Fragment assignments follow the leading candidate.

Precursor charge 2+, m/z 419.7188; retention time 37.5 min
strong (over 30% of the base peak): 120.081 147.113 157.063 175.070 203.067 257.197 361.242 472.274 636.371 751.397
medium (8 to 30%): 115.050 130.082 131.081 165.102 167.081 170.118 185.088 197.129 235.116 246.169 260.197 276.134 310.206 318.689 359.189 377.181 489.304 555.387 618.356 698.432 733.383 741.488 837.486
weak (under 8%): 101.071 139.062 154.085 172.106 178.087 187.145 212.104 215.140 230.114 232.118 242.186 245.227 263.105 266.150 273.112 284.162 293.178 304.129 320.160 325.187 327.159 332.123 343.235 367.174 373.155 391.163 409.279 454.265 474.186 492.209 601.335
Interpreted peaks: 636.371 y(5), 120.081 imm. F, 175.070 a(2), 147.113 y(1), 361.242 y(3), 203.067 b(2), 751.397 y(6), 472.274 y(4)-17, 489.304 y(4), 276.134 int FQ, 260.197 y(2), 377.181 int FQT, 197.129 int TL-18, 618.356 y(5)-18, 733.383 y(6)-18, 318.689 y(5)^2, 212.104 int QT-18, 187.145 int TL-28, 492.209 int DFQT, 215.140 int TL, 343.235 y(3)-18, 101.071 imm. Q, 230.114 int QT, 391.163 int DFQ, 332.123 b(3)-18, 242.186 y(2)-18, 263.105 int DF
Top hit: SDFQTLK (prob. 99%)
Elemental formula: C37H59N9O13; Monoisotopic mass: 837.4232 Da; Error: -0.2 ppm; Bond coverage: 6 of 6; Neutral mass: 837.423 Da; Specificity: one end was not made by the enzyme; Order taken from the database: none

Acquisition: Peptides were generated by digestion with trypsin.